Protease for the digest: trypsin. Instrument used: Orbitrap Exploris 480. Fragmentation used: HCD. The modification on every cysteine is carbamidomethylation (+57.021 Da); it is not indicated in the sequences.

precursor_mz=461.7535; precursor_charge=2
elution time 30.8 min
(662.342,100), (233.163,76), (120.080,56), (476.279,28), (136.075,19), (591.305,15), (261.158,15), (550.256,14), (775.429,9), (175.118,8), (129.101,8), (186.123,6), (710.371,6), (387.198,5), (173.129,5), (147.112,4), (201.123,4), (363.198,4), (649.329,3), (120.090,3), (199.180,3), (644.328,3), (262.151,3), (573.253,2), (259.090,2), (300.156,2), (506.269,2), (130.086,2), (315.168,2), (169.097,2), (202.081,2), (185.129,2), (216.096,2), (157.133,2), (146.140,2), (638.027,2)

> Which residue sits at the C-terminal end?
The residue is arginine (R).

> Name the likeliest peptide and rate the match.
#1 FIADITSR (0.99)

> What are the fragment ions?
662.342 -> y6+; 233.163 -> a2+; 120.080 -> imm(F); 476.279 -> y4+; 591.305 -> y5+; 261.158 -> b2+; 775.429 -> y7+; 175.118 -> y1+; 363.198 -> y3+; 644.328 -> y6-H2O+; 262.151 -> y2+; 300.156 -> int IAD; 185.129 -> int IA; 157.133 -> int IA-CO

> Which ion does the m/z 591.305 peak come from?
The peak at m/z 591.305 is y5+: the last 5 residues (DITSR), charge 1+.

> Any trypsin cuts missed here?
No site was missed.

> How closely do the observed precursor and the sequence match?
Error +0.5 ppm vs. calculated m/z 461.7533.